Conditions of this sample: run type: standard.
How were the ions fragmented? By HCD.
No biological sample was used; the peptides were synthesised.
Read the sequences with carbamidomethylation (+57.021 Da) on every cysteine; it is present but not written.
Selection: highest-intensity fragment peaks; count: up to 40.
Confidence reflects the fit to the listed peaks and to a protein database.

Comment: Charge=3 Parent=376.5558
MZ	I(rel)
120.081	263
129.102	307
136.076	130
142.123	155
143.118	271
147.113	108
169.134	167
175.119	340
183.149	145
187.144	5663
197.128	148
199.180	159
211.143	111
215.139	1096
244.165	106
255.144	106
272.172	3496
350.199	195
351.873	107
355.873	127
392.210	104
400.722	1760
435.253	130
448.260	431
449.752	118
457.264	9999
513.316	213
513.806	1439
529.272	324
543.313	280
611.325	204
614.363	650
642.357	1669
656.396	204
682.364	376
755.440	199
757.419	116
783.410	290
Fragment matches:
mz,ion
175.119,y1 +R
272.172,y2 +P
350.199,y6++
400.722,y7++ +T
457.264,y8++ +L
513.806,y9++ +L
215.139,b2 +TL
255.144,y2-NH3
611.325,y5-NH3
682.364,y6-NH3
783.410,y7-NH3
392.210,y7-NH3++
448.260,y8-H2O++
197.128,b2-H2O
187.144,a2
Top hit: TLLTAAREPR
Confidence: high, 99%
PTMs: none | Chemical formula: C48H86N16O15 | Bonds covered: 6 of 9 | Neutral mass: 1126.646 Da